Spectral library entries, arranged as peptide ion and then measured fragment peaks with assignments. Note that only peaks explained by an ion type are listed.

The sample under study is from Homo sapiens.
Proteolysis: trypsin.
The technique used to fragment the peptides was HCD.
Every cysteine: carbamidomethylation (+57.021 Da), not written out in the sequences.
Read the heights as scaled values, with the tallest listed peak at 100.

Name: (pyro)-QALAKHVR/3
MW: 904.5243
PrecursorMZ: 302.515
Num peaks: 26
110.07 11 imm(H)
155.08 40 a2
157.13 16 int(AL-28)
175.12 21 y1
183.08 12 b2
185.13 7 int(AL)
200.14 16 int(AK)
206.13 25 y3(2+)
209.14 2 int(HV-28)
237.13 2 int(HV)
241.82 13 y6(3+)
261.66 12 y4-17(2+)
265.50 13 y7(3+)
268.16 3 a3
270.17 26 y4(2+)
274.19 35 y2
296.16 4 b3
305.69 91 y5(2+)
362.23 43 y6(2+)
394.22 3 y3-17
397.75 9 y7(2+)
411.25 100 y3
436.27 2 int(AKHV)
522.31 2 y4-17
539.34 21 y4
610.38 20 y5
Confidence: 99%

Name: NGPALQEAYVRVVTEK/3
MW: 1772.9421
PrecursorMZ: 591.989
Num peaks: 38
127.09 13 int(GP-28)
129.10 42 y1-18
130.09 33 y1-17
136.08 18 imm(Y)
141.10 40 int(PA-28)
144.08 18 a2
147.11 45 y1
155.08 16 int(GP)
169.10 56 int(PA)
172.07 16 b2
226.12 16 int(GPA)
242.15 22 int(LQ)
252.10 71 b3-17
258.11 13 int(QE)
258.15 27 y2-18
269.12 19 b3
276.16 16 y2
282.18 12 int(PAL)
322.15 10 b4-18
323.14 45 b4-17
377.20 40 y3
476.27 9 y4
497.29 11 y8(2+)
532.81 31 y9(2+)
534.97 43 y14(3+)
588.32 17 y10-18(2+)
597.33 35 y10(2+)
652.36 46 y11-18(2+)
652.85 79 y11-17(2+)
661.36 76 y11(2+)
717.90 100 y12(2+)
731.45 19 y6
753.42 48 y13(2+)
801.95 22 y14(2+)
830.52 16 y7
993.58 33 y8
1064.61 41 y9
1193.65 38 y10
Confidence: 99%